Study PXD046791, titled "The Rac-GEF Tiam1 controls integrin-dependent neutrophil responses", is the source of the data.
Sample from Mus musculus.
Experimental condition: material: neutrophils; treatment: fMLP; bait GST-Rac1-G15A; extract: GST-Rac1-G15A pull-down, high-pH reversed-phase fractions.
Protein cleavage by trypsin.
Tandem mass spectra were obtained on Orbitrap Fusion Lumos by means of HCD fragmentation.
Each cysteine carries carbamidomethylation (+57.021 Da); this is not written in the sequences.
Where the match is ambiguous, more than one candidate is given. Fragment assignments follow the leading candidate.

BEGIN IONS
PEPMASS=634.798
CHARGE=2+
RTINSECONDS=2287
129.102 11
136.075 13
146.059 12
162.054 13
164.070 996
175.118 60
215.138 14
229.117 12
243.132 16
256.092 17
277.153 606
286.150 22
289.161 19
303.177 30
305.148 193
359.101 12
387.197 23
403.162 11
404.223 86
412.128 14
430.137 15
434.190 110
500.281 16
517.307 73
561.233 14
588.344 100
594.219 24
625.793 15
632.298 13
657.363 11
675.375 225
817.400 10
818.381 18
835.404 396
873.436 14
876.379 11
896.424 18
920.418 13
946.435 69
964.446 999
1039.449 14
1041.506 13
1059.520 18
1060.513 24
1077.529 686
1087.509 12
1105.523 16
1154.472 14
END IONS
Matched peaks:
| m/z | ion |
|---|---|
| 136.075 | imm Y |
| 164.070 | a1 |
| 175.118 | y1 |
| 215.138 | internal LT |
| 243.132 | internal LE |
| 277.153 | a2 |
| 286.150 | y2-NH3 |
| 303.177 | y2 |
| 305.148 | b2 |
| 387.197 | y3-NH3 |
| 403.162 | internal LEC |
| 404.223 | y3 |
| 434.190 | b3 |
| 500.281 | y4-NH3 |
| 517.307 | y4 |
| 588.344 | y5 |
| 594.219 | b4 |
| 625.793 | precursor-H2O++ |
| 657.363 | y6-H2O |
| 675.375 | y6 |
| 817.400 | y7-H2O |
| 818.381 | y7-NH3 |
| 835.404 | y7 |
| 946.435 | y8-H2O |
| 964.446 | y8 |
| 1059.520 | y9-H2O |
| 1060.513 | y9-NH3 |
| 1077.529 | y9 |
Plausible peptides:
1) (fo)-YLECSALTQR [good, 85%]
Mods: formylation on the N-terminus | Elemental formula: C53H85N15O19S | Calculated monoisotopic mass: 1267.5867 Da | Intensity explained: 95% | Backbone bonds with an ion: 9 of 9 | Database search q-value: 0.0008 | Order taken from the database: none